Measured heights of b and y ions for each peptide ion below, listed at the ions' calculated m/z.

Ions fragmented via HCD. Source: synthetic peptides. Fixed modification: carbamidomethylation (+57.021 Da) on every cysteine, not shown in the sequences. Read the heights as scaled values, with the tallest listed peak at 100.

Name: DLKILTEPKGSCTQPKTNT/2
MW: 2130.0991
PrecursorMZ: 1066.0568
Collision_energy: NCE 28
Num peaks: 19
357.213 19 b3
463.251 5 y4
470.297 57 b4
560.304 100 y5
583.381 24 b5
684.429 14 b6
813.472 43 b7
887.954 19 y16^2
898.982 29 b16^2
949.506 43 b17^2
952.001 14 y17^2
1006.528 52 b18^2
1008.543 33 y18^2
1036.473 5 y9
1093.494 10 y10
1318.642 52 y12
1447.685 10 y13
1548.732 14 y14
1571.810 24 b14

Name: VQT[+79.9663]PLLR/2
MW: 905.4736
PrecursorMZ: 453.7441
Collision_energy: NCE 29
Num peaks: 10
175.119 24 y1
228.134 29 b2
249.674 11 y4^2
288.203 11 y2
401.287 9 y3
404.210 14 y6^2
409.148 8 b3
498.340 100 y4
679.354 6 y5
807.412 4 y6

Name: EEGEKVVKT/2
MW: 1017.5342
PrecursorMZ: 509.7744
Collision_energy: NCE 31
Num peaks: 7
120.066 72 y1
248.160 90 y2
259.092 72 b2
450.245 100 b8^2
672.320 68 b6
760.456 70 y7
771.388 66 b7

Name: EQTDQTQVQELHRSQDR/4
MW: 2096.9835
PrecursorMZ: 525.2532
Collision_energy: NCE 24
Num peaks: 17
175.119 2 y1
258.108 4 b2
399.702 4 y6^2
423.222 8 y10^3
456.244 4 y7^2
465.908 4 y11^3
499.590 27 y12^3
520.765 31 y8^2
542.276 18 y13^3
580.619 43 y14^3
584.794 43 y9^2
614.301 100 y15^3
634.329 45 y10^2
698.358 18 y11^2
748.882 16 y12^2
812.911 6 y13^2
831.348 2 b7

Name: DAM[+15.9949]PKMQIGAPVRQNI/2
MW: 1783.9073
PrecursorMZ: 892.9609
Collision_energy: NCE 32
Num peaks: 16
187.071 10 b2
334.107 11 b3
530.305 7 y4
677.885 6 y12^2
690.295 6 b6
726.426 100 y6
770.392 5 b14^2
797.463 5 y7
799.929 8 y14^2
818.354 4 b7
835.447 11 y15^2
854.484 60 y8
967.568 30 y9
1095.627 30 y10
1226.667 34 y11
1451.815 14 y13

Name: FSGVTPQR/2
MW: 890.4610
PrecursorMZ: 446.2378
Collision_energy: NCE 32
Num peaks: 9
175.119 42 y1
235.108 22 b2
251.143 4 y4^2
292.129 7 b3
400.230 38 y3
501.278 47 y4
600.346 14 y5
657.368 100 y6
744.400 79 y7

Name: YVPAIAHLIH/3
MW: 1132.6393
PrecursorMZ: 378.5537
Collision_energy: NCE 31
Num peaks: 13
156.077 100 y1
260.156 8 y4^2
263.139 13 b2
269.161 24 y2
295.674 15 y5^2
352.216 11 y6^2
382.245 16 y3
387.735 19 y7^2
436.261 31 y8^2
519.304 16 y4
590.341 29 y5
703.425 18 y6
774.462 16 y7

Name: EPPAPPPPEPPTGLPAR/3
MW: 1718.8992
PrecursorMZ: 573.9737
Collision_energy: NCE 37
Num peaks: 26
172.108 12 y3^2
175.119 30 y1
227.103 56 b2
246.156 2 y2
324.155 100 b3
343.209 67 y3
356.211 21 y7^2
395.193 42 b4
404.737 77 y8^2
456.293 9 y4
492.245 74 b5
513.314 40 y5
566.311 42 y11^2
589.298 44 b6
614.362 35 y6
614.838 14 y12^2
663.364 9 y13^2
686.351 16 b7
711.415 60 y7
783.404 7 b8
808.468 70 y8
912.446 28 b9
937.510 5 y9
1034.563 16 y10
1131.616 9 y11
1228.668 5 y12